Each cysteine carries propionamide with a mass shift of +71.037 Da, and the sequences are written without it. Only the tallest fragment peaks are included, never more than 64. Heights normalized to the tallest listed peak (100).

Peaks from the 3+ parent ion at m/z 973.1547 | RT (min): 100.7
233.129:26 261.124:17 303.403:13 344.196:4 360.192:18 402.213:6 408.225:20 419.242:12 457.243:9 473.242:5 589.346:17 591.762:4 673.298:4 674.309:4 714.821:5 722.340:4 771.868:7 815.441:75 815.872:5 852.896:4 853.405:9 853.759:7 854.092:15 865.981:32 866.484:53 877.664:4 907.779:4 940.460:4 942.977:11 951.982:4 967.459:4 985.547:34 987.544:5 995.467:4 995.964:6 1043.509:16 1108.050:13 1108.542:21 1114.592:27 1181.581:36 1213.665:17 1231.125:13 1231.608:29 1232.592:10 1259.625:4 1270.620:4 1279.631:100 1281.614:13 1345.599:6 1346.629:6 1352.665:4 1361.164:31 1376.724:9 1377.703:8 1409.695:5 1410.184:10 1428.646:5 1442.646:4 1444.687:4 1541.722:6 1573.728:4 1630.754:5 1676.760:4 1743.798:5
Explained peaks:
419.242 y3
589.346 y5
815.441 y7
408.225 y7++
985.547 y9
1114.592 y10
1213.665 y11
1376.724 y12
942.977 y16++
1043.509 y18++
1108.050 y19++
1181.581 y20++
1279.631 y22++
1361.164 y23++
907.779 y23+++
1409.695 y24++
360.192 b3
457.243 b4
1428.646 b12
1541.722 b13
402.213 y3-NH3
1270.620 y22-H2O++
1352.665 y23-NH3++
233.129 int PY-CO
261.124 int PY
344.196 int PVF
473.242 int PVFE
ID: VPYPVFESNPEFLYVEGLPEGIPFR plus a sodium ion in place of a proton (+21.982 Da), site not determined (probable)
Precursor neutral mass: 2916.442 Da

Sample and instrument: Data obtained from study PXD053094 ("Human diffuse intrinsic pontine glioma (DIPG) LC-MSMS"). Source species: Homo sapiens. The study examines how H3.3K27M oncohistones drive CREB5/ID1 expression to sustain stem-like states in diffuse intrinsic pontine glioma cells, and how CREB5 cooperates with BRG1. Flag-tag immunoprecipitation coupled with mass spectrometry was used to identify interaction partners of a Flag-tagged bait, compared with an empty-vector control. Enzyme used for proteolysis: trypsin. The instrument was Q Exactive HF, and the fragmentation method was HCD.